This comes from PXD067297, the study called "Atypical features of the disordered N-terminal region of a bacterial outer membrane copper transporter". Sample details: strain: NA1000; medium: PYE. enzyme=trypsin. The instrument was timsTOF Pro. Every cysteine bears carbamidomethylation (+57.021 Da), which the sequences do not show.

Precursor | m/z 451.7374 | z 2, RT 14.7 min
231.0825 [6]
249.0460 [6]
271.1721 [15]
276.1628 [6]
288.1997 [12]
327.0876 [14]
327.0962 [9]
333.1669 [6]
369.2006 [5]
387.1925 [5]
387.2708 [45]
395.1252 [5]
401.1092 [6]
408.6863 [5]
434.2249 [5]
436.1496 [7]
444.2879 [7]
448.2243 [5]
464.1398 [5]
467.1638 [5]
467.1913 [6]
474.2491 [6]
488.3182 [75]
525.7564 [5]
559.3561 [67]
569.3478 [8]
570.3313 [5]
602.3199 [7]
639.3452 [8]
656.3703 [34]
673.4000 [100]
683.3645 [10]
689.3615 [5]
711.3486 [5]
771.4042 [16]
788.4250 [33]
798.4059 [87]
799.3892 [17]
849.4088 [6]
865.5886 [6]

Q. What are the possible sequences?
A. NDNATVLR
Match confidence: confident, 99%

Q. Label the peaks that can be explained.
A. 673.4000 is y6; 488.3182 is y4; 559.3561 is y5; 387.2708 is y3; 656.3703 is y6-NH3; 788.4250 is y7; 771.4042 is y7-NH3; 288.1997 is y2; 327.0962 is b3-NH3

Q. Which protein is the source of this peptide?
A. Vitamin B12 receptor (CCNA_01826, A0A0H3C7I0), residues 417 to 424.

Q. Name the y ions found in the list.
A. y2, y3, y4, y5, y6 and y7.